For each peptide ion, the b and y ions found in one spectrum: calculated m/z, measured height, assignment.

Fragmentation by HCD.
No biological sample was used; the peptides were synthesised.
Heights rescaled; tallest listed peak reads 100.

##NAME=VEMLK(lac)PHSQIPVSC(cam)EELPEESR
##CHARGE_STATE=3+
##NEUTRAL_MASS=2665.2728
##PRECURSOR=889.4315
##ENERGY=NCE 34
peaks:
175.119 | 39 y1
229.118 | 61 b2
262.151 | 17 y2
360.159 | 14 b3
391.194 | 14 y3
617.289 | 100 y5
730.373 | 32 y6
859.416 | 35 y7
988.458 | 33 y8
1122.561 | 21 b9
1154.068 | 19 y19^2
1235.645 | 34 b10
$$$$

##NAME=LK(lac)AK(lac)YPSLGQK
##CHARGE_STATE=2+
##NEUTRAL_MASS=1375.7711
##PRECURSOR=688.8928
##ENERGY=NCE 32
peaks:
147.113 | 16 y1
275.171 | 2 y2
314.207 | 74 b2
332.193 | 19 y3
385.245 | 32 b3
396.716 | 2 y7^2
423.242 | 1 b6^2
445.277 | 11 y4
496.774 | 1 y8^2
532.293 | 13 y9^2
585.361 | 15 b4
629.362 | 87 y6
632.351 | 12 y10^2
748.424 | 5 b5
792.425 | 53 y7
932.509 | 2 b7
992.541 | 35 y8
1045.593 | 3 b8
1063.578 | 100 y9
1102.614 | 2 b9
1263.694 | 2 y10
$$$$

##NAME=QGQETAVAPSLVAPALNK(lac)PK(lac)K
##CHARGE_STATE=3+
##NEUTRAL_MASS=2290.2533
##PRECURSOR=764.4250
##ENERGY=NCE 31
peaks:
147.113 | 42 y1
186.087 | 3 b2
314.146 | 4 b3
347.229 | 63 y2
379.724 | 1 y5^2
436.266 | 3 y6^2
443.188 | 3 b4
444.282 | 51 y3
471.785 | 1 y7^2
520.311 | 58 y8^2
555.830 | 14 y9^2
605.364 | 1 y10^2
615.273 | 7 b6
644.398 | 13 y4
661.906 | 1 y11^2
714.342 | 29 b7
753.948 | 1 y13^2
758.441 | 21 y5
785.379 | 47 b8
789.467 | 2 y14^2
871.525 | 14 y6
874.519 | 1 y16^2
882.432 | 1 b9
942.562 | 13 y7
989.565 | 3 y18^2
1039.615 | 100 y8
1082.548 | 15 b11
1110.652 | 31 y9
1181.616 | 2 b12
1209.720 | 8 y10
1252.653 | 4 b13
1322.804 | 1 y11
1409.836 | 1 y12
1506.889 | 1 y13
1647.870 | 1 b17
$$$$

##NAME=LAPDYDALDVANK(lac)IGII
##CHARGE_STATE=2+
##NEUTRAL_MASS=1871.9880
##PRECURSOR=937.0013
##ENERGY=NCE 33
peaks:
132.102 | 29 y1
185.128 | 76 b2
245.186 | 72 y2
282.181 | 17 b3
302.207 | 27 y3
415.292 | 18 y4
675.298 | 100 b6
746.336 | 41 b7
859.420 | 41 b8
974.447 | 28 b9
1073.515 | 52 b10
1144.552 | 39 b11
1258.595 | 21 b12
1458.711 | 20 b13
$$$$

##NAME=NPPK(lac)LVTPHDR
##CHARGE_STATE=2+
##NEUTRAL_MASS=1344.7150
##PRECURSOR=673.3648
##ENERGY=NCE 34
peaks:
175.119 | 92 y1
212.103 | 16 b2
524.258 | 32 y4
567.817 | 49 y9^2
616.343 | 100 y10^2
625.305 | 34 y5
724.374 | 45 y6
837.458 | 35 y7
1037.574 | 27 y8
1134.627 | 77 y9
$$$$

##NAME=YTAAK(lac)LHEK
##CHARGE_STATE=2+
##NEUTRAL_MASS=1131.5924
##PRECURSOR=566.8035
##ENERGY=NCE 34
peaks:
147.113 | 67 y1
265.118 | 27 b2
276.155 | 12 y2
413.214 | 33 y3
434.748 | 15 y7^2
485.272 | 18 y8^2
493.751 | 11 b8^2
526.298 | 24 y4
726.414 | 28 y5
797.452 | 47 y6
868.489 | 100 y7
969.536 | 39 y8
$$$$

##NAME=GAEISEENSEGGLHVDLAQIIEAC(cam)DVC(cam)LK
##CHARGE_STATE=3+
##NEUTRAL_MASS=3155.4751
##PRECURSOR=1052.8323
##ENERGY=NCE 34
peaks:
129.066 | 59 b2
147.113 | 21 y1
258.108 | 100 b3
420.228 | 33 y3
458.225 | 12 b5
519.296 | 27 y4
634.323 | 19 y5
794.354 | 28 y6
865.391 | 45 y7
942.471 | 12 y16^2
994.433 | 35 y8
1107.517 | 71 y9
1220.601 | 21 y10
1393.652 | 17 y25^2
$$$$

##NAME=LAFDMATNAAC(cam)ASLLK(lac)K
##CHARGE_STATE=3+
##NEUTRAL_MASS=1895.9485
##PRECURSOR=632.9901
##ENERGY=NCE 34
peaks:
147.113 | 90 y1
185.128 | 80 b2
347.229 | 100 y2
447.224 | 39 b4
460.313 | 79 y3
573.397 | 40 y4
649.301 | 22 b6
660.429 | 72 y5
731.466 | 95 y6
864.392 | 17 b8
935.429 | 26 b9
$$$$

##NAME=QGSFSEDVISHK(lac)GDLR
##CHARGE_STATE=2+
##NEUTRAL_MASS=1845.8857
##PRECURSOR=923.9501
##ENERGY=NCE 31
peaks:
175.119 | 40 y1
186.087 | 37 b2
273.119 | 22 b3
288.203 | 100 y2
403.230 | 6 y3
420.188 | 10 b4
460.251 | 28 y4
499.275 | 2 y8^2
548.809 | 4 y9^2
606.323 | 10 y10^2
636.262 | 4 b6
660.367 | 17 y5
670.844 | 2 y11^2
694.328 | 11 b12^2
714.360 | 6 y12^2
751.289 | 8 b7
780.352 | 2 b14^2
787.894 | 4 y13^2
797.426 | 29 y6
831.410 | 8 y14^2
850.358 | 3 b8
859.921 | 1 y15^2
884.458 | 59 y7
997.543 | 57 y8
1050.474 | 2 b10
1096.611 | 21 y9
1211.638 | 23 y10
1340.680 | 12 y11
1387.649 | 4 b12
1427.713 | 13 y12
1559.697 | 3 b14
1574.781 | 1 y13
$$$$

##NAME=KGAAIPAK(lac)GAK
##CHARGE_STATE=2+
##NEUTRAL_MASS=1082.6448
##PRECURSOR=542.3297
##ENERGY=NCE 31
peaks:
147.113 | 21 y1
186.124 | 10 b2
218.150 | 8 y2
257.161 | 12 b3
269.671 | 1 b6^2
275.171 | 10 y3
322.192 | 3 y6^2
328.198 | 13 b4
378.734 | 1 y7^2
405.248 | 1 b8^2
433.758 | 2 b9^2
441.282 | 36 b5
469.277 | 2 b10^2
475.287 | 9 y4
538.335 | 2 b6
546.325 | 3 y5
609.372 | 2 b7
643.377 | 100 y6
756.461 | 14 y7
809.488 | 5 b8
827.499 | 12 y8
866.509 | 5 b9
898.536 | 13 y9
937.547 | 7 b10
955.557 | 39 y10
$$$$

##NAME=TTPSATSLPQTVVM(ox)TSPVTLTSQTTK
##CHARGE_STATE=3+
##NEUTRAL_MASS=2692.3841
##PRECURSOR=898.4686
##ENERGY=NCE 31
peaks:
147.113 | 23 y1
203.103 | 58 b2
248.160 | 9 y2
349.208 | 4 y3
387.187 | 26 b4
458.225 | 11 b5
477.267 | 17 y4
538.303 | 33 y10^2
559.272 | 15 b6
564.299 | 24 y5
581.819 | 2 y11^2
646.304 | 3 b7
665.346 | 16 y6
759.388 | 6 b8
856.441 | 4 b9
879.478 | 46 y8
968.009 | 16 y18^2
978.547 | 19 y9
1024.551 | 15 y19^2
1075.599 | 100 y10
1162.631 | 4 y11
1184.616 | 1 b12
1263.679 | 18 y12
1410.714 | 7 y13
1608.851 | 2 y15
1935.010 | 2 y18
$$$$

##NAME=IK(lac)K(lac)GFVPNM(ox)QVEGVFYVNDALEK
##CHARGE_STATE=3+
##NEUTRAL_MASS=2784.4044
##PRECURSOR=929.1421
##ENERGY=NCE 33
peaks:
147.113 | 18 y1
276.155 | 15 y2
314.207 | 54 b2
389.239 | 14 y3
460.277 | 28 y4
514.324 | 37 b3
571.345 | 11 b4
575.304 | 16 y5
588.310 | 9 b9^2
689.346 | 56 y6
718.413 | 35 b5
788.415 | 47 y7
817.482 | 100 b6
879.424 | 2 y15^2
951.478 | 57 y8
984.972 | 11 y17^2
1028.578 | 8 b8
1098.547 | 90 y9
1175.613 | 10 b9
1197.615 | 11 y10
1254.636 | 62 y11
1255.635 | 37 b21^2
1383.679 | 64 y12
1482.747 | 21 y13
1610.806 | 5 y14
$$$$